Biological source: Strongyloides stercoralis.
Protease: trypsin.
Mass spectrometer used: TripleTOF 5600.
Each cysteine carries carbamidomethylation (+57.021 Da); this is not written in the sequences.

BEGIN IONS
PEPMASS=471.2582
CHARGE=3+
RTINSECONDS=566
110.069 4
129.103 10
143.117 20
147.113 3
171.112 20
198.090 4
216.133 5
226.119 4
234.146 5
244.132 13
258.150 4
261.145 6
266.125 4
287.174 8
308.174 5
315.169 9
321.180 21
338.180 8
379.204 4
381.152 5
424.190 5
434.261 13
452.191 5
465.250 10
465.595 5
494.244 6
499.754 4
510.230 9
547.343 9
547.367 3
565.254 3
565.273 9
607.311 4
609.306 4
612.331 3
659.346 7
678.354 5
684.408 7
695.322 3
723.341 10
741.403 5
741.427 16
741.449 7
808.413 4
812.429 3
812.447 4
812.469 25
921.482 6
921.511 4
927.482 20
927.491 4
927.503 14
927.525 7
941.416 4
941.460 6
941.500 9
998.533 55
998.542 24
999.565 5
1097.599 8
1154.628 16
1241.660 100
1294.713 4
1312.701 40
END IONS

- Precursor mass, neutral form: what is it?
  M = (m/z − 1.00728) × 3 = 1410.753 Da.

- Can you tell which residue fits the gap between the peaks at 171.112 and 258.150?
  The gap comes to 87.038. The residue that fits is serine (S), residue mass 87.032.

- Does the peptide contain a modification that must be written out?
  Modifications to report: none.

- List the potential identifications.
  VASGVADAGHLISSK
Posterior probability: 99%

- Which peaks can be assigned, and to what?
  110.069 imm. H; 129.103 y1-H2O; 143.117 a2; 147.113 y1; 171.112 b2; 216.133 y2-H2O; 226.119 int. SGV-H2O; 234.146 y2; 244.132 int. SGV; 258.150 b3; 266.125 int. AGH; 287.174 a4; 308.174 int. GHL; 315.169 b4; 321.180 y3; 381.152 int. DAGH; 434.261 y4; 465.250 p-H2O+++; 547.343 y5; 612.331 y13-H2O++; 684.408 y6; 741.427 y7; 812.469 y8; 927.491 y9; 998.533 y10; 1097.599 y11; 1154.628 y12; 1241.660 y13; 1312.701 y14

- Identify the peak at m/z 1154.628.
  m/z 1154.628: y12, the last 12 residues (GVADAGHLISSK), charge 1+.

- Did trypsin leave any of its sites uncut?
  There are none.

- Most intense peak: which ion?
  Peak m/z 1241.660 -> y13: the last 13 residues (SGVADAGHLISSK), charge 1+.